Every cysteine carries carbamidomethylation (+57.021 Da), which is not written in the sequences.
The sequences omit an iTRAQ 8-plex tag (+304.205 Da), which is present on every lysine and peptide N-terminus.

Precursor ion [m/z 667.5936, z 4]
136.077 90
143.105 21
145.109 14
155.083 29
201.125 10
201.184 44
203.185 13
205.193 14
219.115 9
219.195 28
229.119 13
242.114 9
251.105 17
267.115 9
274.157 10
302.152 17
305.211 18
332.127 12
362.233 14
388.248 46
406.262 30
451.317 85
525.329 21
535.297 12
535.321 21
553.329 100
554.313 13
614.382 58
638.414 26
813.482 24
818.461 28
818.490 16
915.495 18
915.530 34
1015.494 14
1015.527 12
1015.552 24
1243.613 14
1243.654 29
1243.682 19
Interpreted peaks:
mz,ion
136.08,imm Y
155.08,internal PG
201.13,internal DL-CO
229.12,internal DL
242.11,internal SPG
302.15,internal PGF
305.21,tag ion
406.26,b1
451.32,y1
525.33,a2
535.32,b2-H2O
553.33,b2
614.38,y2
638.41,a3
813.48,b4
915.53,y5
1015.55,b6
1243.65,b8
Sequence: TFIFSDLDYMGASPGFYK (prob. 99%)
Modifications: only the fixed ones | Theoretical neutral mass: 2666.3552 Da | Backbone bonds with an ion: 8 of 17 | Protein match: Tryptophan--tRNA ligase, cytoplasmic (WARS1, A0ABI7XNA1)

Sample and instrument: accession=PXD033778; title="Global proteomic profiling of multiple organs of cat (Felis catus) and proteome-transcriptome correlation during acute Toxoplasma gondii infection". Sample species: Felis catus. The protease used was trypsin. MS instrument: TripleTOF 5600.